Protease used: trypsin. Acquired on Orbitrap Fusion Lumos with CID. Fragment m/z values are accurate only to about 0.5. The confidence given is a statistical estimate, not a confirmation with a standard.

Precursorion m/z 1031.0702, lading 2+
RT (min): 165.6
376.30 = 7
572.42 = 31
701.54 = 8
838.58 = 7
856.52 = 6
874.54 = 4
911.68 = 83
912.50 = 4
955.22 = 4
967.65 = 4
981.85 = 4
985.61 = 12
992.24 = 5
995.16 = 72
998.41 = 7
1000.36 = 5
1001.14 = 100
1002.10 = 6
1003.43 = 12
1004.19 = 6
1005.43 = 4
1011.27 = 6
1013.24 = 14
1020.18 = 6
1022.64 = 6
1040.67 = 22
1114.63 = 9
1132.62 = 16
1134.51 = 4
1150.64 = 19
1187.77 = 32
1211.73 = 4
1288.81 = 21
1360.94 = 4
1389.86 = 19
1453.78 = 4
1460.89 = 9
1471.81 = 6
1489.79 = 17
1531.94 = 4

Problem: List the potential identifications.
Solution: LESLSAATTFEPLEPVK[+229.1629]
Probability: 0.99

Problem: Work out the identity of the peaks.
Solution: y1 +K[+229.1629] 376.30, y3 +PV 572.42, y4 +E 701.54, y6 +PL 911.68, y7 +E 1040.67, y8 +F 1187.77, y9 +T 1288.81, y10 +T 1389.86, y11 +A 1460.89, y12 +A 1531.94, b9 874.54, b11 +FE 1150.64, b13 +PL 1360.94, b14 +E 1489.79, b9-H2O 856.52, b10-H2O 1003.43, b11-H2O 1132.62, b14-H2O 1471.81, y6 isotope 912.50

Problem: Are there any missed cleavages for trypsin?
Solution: Zero.

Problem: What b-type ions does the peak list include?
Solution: b9, b11, b13 and b14.

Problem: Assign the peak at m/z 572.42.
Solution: m/z 572.42: y3, the last 3 residues (PVK), charge 1+.